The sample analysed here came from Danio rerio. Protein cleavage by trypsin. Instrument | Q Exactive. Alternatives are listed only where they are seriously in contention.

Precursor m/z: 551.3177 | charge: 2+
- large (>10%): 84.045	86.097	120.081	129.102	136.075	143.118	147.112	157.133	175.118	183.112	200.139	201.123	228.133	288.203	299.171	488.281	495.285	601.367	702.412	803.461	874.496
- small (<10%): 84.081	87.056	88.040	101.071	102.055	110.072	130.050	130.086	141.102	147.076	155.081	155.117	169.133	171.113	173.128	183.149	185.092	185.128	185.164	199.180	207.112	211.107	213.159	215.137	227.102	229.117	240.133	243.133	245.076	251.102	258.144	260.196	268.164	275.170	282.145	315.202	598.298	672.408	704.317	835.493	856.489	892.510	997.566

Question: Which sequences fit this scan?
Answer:
- NLATTLAELR (prob. 99%)

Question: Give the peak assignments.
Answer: imm. E-H2O (84.05), imm. L/I (86.10), a1 (87.06), imm. E (102.06), internal LA-CO (157.13), y1 (175.12), internal LA (185.13), a2 (200.14), b2-NH3 (211.11), internal TL (215.14), b2 (228.13), internal EL (243.13), b3-NH3 (282.15), y2 (288.20), b3 (299.17), y4 (488.28), y5 (601.37), y6 (702.41), y7 (803.46), y8-H2O (856.49), y8 (874.50)

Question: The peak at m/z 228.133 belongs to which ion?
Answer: The identity of the m/z 228.133 peak is b2: the first 2 residues (NL), charge 1+.

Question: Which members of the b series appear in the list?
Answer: b2 and b3.

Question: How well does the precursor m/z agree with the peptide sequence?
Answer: The error is +1.7 ppm, given a calculated m/z of 551.3168.